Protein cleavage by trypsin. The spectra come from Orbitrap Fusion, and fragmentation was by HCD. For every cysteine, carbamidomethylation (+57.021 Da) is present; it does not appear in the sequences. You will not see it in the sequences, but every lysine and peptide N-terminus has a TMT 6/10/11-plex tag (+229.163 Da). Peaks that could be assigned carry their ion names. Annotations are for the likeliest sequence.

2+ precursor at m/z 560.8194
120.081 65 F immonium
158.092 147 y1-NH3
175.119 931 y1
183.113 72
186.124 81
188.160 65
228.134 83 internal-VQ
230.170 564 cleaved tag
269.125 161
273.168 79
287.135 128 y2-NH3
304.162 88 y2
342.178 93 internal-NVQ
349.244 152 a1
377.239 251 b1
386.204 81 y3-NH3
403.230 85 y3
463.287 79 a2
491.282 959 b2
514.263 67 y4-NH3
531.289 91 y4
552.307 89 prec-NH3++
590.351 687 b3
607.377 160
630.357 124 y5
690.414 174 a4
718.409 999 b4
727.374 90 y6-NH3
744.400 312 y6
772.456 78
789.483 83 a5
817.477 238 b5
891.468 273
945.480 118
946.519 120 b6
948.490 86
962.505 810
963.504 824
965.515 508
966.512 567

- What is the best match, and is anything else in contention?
  1) FNVQVER | almost certain